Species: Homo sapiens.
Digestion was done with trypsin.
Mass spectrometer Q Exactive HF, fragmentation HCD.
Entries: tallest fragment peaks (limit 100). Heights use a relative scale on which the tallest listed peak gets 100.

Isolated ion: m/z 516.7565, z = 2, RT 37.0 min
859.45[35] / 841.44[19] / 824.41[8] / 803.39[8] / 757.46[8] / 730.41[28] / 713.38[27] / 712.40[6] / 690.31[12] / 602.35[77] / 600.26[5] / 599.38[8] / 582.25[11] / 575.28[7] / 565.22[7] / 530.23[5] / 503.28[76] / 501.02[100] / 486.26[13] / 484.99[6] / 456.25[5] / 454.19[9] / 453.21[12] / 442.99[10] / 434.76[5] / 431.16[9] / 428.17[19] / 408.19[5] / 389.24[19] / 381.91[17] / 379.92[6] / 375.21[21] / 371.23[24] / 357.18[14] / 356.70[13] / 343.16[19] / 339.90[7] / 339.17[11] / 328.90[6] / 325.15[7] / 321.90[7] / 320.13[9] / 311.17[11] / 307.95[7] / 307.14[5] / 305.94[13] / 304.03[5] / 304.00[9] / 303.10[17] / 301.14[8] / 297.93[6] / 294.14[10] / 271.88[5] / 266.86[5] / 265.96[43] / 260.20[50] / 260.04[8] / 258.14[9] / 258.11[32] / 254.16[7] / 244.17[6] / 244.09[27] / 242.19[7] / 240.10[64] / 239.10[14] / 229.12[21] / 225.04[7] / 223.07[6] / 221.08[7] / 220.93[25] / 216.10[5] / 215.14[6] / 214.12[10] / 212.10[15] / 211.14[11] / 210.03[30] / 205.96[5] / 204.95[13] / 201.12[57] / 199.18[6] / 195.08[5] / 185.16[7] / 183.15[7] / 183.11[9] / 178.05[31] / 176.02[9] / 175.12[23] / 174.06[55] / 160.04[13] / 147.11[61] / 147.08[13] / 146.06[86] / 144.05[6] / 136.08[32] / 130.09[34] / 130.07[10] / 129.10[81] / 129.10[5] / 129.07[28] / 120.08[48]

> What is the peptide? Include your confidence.
[Acetyl]-MEQVNELK
Reliability: 0.99

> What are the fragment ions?
a1+ 146.06
y1-H2O+ 129.10
y5+ 602.35
y4+ 503.28
y1+ 147.11
b1+ 174.06
y2+ 260.20
y7+ 859.45
y1-NH3+ 130.09
y6+ 730.41
y6-NH3+ 713.38
y3-H2O+ 371.23
internal VNE 343.16
y7-H2O+ 841.44
y3+ 389.24
b2+ 303.10
internal EQV 357.18
y4-NH3+ 486.26
y6-H2O++ 356.70
internal EQV-H2O 339.17
b3+ 431.16
internal VNE-H2O 325.15
y2-H2O+ 242.19
y6-H2O+ 712.40
internal VNEL 456.25
b4+ 530.23

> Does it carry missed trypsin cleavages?
None present.